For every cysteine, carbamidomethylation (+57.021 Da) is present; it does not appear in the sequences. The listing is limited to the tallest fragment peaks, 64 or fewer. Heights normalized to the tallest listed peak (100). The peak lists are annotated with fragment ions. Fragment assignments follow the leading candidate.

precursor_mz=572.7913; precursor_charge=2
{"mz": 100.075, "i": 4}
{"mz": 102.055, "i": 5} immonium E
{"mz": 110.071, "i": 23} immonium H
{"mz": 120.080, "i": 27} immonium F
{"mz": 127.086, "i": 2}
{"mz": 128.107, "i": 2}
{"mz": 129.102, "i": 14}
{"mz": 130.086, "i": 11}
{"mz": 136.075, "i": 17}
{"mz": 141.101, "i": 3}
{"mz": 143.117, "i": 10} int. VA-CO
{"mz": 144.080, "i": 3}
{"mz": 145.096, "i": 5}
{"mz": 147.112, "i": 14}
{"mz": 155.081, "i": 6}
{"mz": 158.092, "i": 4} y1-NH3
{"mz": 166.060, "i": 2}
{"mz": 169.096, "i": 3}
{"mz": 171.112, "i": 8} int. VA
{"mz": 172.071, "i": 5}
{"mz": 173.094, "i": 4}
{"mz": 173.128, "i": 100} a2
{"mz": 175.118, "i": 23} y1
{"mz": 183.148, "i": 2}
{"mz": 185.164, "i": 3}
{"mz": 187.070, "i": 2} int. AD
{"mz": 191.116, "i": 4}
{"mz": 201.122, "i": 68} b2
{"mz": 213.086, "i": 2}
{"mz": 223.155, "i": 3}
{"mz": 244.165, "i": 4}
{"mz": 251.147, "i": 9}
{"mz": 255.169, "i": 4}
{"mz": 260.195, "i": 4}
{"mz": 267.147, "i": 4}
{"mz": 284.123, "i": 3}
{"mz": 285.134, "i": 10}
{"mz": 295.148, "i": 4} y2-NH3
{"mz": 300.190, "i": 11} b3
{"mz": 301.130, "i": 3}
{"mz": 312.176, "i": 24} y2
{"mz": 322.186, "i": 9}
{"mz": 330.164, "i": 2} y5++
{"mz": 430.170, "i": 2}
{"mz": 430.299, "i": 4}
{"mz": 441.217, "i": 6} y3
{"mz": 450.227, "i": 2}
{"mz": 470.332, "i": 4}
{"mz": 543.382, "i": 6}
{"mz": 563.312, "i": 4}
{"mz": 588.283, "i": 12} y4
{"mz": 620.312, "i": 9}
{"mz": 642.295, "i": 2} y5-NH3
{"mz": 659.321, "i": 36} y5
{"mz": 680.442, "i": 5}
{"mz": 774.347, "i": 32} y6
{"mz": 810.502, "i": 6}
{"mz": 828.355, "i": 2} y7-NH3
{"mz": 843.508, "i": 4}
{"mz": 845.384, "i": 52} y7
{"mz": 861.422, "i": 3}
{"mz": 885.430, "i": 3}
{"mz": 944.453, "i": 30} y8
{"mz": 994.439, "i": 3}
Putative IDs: {"SLVADAFEHR": 0.99}
PTMs: none
Elemental formula: C50H77N15O16
Monoisotopic mass: 1143.5673 Da
Mass error: +0.7 ppm
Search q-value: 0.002
Measured neutral mass: 1143.568 Da
Order not shown by the fragments: S1-L2

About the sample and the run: Digestion was done with trypsin. Instrument used: Q Exactive. Charge deconvolution was applied to those fragments whose charge was readable.